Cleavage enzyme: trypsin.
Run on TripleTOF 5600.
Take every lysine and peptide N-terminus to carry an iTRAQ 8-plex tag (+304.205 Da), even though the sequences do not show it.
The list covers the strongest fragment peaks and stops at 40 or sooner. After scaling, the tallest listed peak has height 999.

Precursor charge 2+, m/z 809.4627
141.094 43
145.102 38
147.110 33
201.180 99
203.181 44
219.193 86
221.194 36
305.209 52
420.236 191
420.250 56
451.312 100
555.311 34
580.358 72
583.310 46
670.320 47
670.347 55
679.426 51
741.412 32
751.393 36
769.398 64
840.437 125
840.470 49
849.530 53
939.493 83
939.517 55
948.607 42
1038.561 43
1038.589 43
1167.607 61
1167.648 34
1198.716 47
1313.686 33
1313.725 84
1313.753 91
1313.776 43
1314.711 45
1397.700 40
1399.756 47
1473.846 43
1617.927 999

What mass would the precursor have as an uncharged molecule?
1616.911 Da, found by subtracting 1.00728 from the m/z and multiplying the difference by 2.

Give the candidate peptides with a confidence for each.
  DYSVAVVEK - 99%

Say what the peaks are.
whole tag (305.209), b1 (420.236), y1 (451.312), a2 (555.311), y2 (580.358), b2 (583.310), b3 (670.347), y3 (679.426), b4-H2O (751.393), b4 (769.398), b5 (840.437), y5 (849.530), b6 (939.517), y6 (948.607), b7 (1038.589), b8 (1167.607), y8 (1198.716), precursor (1617.927)